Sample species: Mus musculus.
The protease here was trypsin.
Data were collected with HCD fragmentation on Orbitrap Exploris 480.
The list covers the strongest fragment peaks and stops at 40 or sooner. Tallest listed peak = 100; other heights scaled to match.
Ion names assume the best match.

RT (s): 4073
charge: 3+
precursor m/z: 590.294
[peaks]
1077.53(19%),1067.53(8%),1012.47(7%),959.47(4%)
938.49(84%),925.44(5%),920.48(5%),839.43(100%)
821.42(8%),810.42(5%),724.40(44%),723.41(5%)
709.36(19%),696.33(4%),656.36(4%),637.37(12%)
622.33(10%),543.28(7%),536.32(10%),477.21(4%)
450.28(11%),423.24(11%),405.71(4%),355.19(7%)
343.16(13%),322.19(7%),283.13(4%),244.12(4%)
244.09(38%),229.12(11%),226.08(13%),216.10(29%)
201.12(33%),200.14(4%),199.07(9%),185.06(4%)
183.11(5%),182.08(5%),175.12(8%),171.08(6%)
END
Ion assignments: 201.12: a2, 229.12: b2, 355.19: y6++, 405.71: y7++, 450.28: y3, 543.28: b5, 622.33: y5, 656.36: b6, 709.36: y6, 810.42: y7, 925.44: y8, 959.47: b9, 1012.47: y9
Putative peptide: DLAKDITSDTSGDFRK, 0.99
Explained intensity: 22% | Bonds covered: 9 of 15 | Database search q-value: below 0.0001 | Source protein: Annexin A1 (Anxa1, P10107) | Taxon: Mus musculus